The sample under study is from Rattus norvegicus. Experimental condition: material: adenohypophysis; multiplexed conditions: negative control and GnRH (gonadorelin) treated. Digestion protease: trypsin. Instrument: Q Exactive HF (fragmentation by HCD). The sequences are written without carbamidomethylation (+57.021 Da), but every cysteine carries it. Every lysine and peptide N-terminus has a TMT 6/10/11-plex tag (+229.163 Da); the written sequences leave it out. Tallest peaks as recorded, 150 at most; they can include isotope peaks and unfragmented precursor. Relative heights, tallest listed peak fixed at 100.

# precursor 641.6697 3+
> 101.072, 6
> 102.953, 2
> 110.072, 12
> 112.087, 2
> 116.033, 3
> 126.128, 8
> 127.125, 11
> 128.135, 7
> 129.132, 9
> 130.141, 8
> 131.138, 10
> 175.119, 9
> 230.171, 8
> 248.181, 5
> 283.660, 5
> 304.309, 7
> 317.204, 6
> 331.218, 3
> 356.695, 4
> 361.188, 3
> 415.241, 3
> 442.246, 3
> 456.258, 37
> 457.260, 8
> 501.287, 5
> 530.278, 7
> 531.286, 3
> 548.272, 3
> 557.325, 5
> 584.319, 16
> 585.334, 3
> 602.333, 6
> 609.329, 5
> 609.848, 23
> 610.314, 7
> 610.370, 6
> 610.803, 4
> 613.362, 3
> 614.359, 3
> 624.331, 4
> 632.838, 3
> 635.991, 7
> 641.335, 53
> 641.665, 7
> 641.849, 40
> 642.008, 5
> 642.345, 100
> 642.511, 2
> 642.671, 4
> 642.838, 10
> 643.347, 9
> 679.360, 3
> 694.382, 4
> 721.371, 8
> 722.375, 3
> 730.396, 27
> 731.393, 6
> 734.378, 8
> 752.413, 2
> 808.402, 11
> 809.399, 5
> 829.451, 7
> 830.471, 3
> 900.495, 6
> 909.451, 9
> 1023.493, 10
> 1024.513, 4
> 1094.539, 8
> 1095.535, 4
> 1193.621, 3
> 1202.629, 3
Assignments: 175.119 is y1; 456.258 is y4; 584.319 is y5; 721.371 is y6; 361.188 is y6^2+; 808.402 is y7; 909.451 is y8; 1023.493 is y9; 1094.539 is y10; 1193.621 is y11; 317.204 is b1; 501.287 is b3; 602.333 is b4; 730.396 is b5; 829.451 is b6; 900.495 is b7; 1202.629 is b10; 734.378 is b12^2+; 283.660 is y5-H2O^2+; 635.991 is precursor-NH3^3+; 641.665 is precursor^3+; 101.072 is Q immonium; 110.072 is H immonium; 112.087 is R-NH3 immonium; 230.171 is whole tag; 126.128 is reporter ion; 127.125 is reporter ion; 128.135 is reporter ion; 129.132 is reporter ion; 130.141 is reporter ion; 131.138 is reporter ion; 457.260 is y4 M+1; 722.375 is y6 M+1; 731.393 is b5 M+1; 809.399 is y7 M+1; 1095.535 is y10 M+1
Best hit: SPSTQVANTSHQPPSR [99%]
Modifications: only the fixed ones; Monoisotopic mass: 1921.9809 Da; Precursor mass error: +3.3 ppm; Intensity explained: 47%; Bond coverage: 12 of 15; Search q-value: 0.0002